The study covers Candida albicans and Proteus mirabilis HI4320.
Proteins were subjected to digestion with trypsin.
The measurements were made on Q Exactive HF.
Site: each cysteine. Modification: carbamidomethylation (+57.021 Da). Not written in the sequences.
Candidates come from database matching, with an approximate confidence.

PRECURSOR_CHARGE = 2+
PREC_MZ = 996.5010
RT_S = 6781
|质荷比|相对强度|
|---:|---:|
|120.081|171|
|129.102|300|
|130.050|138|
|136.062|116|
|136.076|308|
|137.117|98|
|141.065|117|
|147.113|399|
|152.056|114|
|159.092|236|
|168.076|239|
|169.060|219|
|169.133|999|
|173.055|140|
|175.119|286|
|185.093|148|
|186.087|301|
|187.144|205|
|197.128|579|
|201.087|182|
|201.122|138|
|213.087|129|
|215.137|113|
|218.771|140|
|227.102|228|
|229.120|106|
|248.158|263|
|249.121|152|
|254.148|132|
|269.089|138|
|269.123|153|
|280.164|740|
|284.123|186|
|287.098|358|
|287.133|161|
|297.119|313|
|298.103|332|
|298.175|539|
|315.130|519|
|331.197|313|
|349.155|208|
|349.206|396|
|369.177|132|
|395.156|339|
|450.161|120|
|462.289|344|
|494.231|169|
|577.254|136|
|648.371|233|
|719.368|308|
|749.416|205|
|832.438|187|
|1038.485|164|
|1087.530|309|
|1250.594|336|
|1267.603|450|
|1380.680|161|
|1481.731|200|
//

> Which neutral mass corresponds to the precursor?
Neutral mass: 1990.987 Da; formula: (m/z − 1.00728) × 2.

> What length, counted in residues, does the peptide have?
Residue count: 19.

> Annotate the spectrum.
169.133 [int(PV-CO)] | 280.164 [int(PVT-H2O)] | 197.128 [int(PV)] | 298.175 [int(PVT)] | 315.130 [b(3)] | 1267.603 [y(12)] | 147.113 [y(1)] | 349.206 [y(3)] | 462.289 [y(4)] | 395.156 [b(4)-NH3] | 1250.594 [y(12)-NH3] | 298.103 [b(3)-NH3] | 297.119 [b(3)-H2O] | 331.197 [y(3)-H2O] | 186.087 [b(2)] | 129.102 [y(1)-H2O] | 248.158 [y(2)] | 168.076 [b(2)-H2O] | 159.092 [imm W] | 648.371 [y(5)] | 227.102 [int(EP)] | 169.060 [b(2)-NH3] | 187.144 [int(TL-CO)] | 749.416 [y(6)] | 1481.731 [y(14)] | 284.123 [int(GEP)] | 494.231 [b(5)-NH3] | 1038.485 [y(9)] | 287.133 [a(3)] | 1380.680 [y(13)] | 201.122 [int(VT)] | 215.137 [int(TL)]

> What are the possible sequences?
#1 QGEPVTLGTASSDTWLTTK, probability 0.99

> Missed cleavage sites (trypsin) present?
Missed cleavages: none.

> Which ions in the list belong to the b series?
b2 and b3.